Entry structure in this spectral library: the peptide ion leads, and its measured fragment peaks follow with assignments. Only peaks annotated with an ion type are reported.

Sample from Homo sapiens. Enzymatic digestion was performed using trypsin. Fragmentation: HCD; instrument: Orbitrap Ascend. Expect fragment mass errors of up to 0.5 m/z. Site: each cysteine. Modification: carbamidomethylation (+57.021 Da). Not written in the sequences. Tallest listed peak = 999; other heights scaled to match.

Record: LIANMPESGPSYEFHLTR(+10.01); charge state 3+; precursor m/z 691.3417
185.1;184 [y_1] | 199.1;685 [a_2] | 227.1;409 [b_2] | 298.1;114 [b_3] |
395.2;106 [b_4-NH3] | 399.2;138 [y_3] | 412.3;109 [b_4] | 536.2;148 [y_4] |
580.3;222 [y_9 2+] | 609.0;124 [y_10 2+] | 652.3;242 [y_11 2+] | 683.3;224 [y_5] |
765.4;999 [y_13 2+] | 812.5;165 [y_6] | 830.8;104 [y_14 2+] | 837.5;115 [b_15 2+] |
895.4;149 [b_9-H2O] | 923.5;251 [y_16 2+] | 975.5;130 [y_7] | 1062.6;118 [y_8] |
1159.6;241 [y_9] | 1216.6;189 [y_10] | 1303.7;380 [y_11] | 1529.7;181 [y_13]
Estimated confidence: very strong